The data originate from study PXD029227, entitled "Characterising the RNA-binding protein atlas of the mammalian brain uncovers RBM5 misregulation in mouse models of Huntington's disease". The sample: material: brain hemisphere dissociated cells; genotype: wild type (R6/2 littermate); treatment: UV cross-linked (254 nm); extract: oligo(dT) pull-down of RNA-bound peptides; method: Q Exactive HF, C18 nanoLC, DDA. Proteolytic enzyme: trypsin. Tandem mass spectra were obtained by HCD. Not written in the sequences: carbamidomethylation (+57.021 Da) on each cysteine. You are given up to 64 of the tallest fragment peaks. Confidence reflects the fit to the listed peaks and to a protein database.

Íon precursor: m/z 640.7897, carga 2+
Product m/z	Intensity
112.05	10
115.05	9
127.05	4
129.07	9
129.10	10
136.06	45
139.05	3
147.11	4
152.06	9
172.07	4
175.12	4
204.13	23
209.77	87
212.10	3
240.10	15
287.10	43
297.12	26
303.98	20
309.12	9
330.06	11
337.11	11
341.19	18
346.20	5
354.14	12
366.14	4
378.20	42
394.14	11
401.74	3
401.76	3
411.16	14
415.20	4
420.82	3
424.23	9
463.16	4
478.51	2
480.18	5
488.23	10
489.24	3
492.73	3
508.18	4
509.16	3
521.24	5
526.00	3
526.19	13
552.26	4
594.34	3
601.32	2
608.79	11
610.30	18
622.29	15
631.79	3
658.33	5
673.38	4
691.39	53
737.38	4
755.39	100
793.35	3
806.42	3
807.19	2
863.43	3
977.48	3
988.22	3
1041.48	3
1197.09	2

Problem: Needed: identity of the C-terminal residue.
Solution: Lysine, symbol K.

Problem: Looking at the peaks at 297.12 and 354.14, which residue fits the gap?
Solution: The spacing of 57.02 matches glycine (G), whose residue mass is 57.02.

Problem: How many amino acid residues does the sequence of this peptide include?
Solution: Residues: 13.

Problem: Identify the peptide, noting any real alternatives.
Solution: (pyro)-QQGGGDPGLM(ox)HGK (0.99)

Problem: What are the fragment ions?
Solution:
mz,ion
755.39,y7+
691.39,y7-CH4SO+
287.10,internal GGGD
378.20,y7++
297.12,b3+
204.13,y2+
341.19,y3+
240.10,b2+
411.16,b5+
526.19,b6+
354.14,b4+
608.79,precursor-CH4SO++
337.11,b4-NH3+
394.14,b5-NH3+
129.10,y1-H2O+
488.23,y4+
115.05,internal GG
424.23,y4-CH4SO+
521.24,y11++
658.33,y6+
508.18,b6-H2O+
147.11,y1+
172.07,internal GGG
552.26,internal PGLM(ox)H
415.20,internal PGLM(ox)
509.16,b6-NH3+
212.10,a2+
1041.48,y11+
977.48,y11-CH4SO+
489.24,y11-CH4SO++
806.42,y8-CH4SO+
631.79,precursor-H2O++
594.34,y6-CH4SO+
492.73,y10++
863.43,y9-CH4SO+
793.35,b9+
601.32,y5+

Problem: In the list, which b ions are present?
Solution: b2, b3, b4, b5, b6 and b9.

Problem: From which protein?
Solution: Retinol dehydrogenase 14 (Rdh14, Q9ERI6), residues 33 to 45.